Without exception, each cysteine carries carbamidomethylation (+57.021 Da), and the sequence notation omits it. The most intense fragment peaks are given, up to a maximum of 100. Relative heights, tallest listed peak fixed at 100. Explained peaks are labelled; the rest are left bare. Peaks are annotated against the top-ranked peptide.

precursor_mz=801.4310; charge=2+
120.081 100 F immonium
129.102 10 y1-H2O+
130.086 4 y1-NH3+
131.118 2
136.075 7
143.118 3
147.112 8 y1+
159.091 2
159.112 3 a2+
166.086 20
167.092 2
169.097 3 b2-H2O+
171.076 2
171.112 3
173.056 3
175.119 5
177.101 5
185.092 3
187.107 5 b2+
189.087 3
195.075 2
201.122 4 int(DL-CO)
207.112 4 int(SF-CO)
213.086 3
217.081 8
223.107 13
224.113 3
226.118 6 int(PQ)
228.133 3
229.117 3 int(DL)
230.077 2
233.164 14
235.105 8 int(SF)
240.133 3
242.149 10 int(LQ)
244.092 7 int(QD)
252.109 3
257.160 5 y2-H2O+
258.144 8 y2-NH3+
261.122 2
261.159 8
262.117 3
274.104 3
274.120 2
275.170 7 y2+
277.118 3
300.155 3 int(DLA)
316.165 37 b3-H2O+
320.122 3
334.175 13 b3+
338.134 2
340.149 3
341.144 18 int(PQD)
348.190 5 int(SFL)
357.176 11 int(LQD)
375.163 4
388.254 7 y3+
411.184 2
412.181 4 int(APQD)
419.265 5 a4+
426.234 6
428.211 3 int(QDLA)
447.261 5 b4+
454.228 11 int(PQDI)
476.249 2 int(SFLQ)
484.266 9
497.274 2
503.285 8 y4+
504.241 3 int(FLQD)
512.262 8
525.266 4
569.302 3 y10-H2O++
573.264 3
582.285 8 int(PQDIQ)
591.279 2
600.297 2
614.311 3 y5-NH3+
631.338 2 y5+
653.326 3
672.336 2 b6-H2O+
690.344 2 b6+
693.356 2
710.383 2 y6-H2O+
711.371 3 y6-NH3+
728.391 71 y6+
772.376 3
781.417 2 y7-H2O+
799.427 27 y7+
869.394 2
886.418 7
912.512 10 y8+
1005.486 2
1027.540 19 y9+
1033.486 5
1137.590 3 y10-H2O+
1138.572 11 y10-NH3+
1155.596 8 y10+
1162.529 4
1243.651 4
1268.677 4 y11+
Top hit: VSFLQDLAPQDIQK 0.99
Modified residues: none; Molecular formula: C72H116N18O23; Calculated mass: 1600.8461 Da; Mass error: +0.9 ppm; Bonds covered: 12 of 13; Precursor neutral mass: 1600.847 Da; Order not shown by the fragments: V1-S2
Apparently also in the isolation window: LFNHPYNFETDGF, charge 2, m/z 800.86; its peaks: 166.086 is y1+ | 223.107 is y2+ | 261.159 is b2+ | 338.134 is y3+ | 512.262 is b4+ | 772.376 is b6+ | 886.418 is b7+ | 1033.486 is b8+ | 1162.529 is b9+

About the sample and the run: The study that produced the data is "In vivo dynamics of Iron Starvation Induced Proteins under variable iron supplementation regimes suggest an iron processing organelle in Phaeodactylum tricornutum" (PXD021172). The sample was prepared from Phaeodactylum tricornutum. Sample conditions: material: cells. The peptides come from proteins digested with trypsin. Instrument | Q Exactive Plus.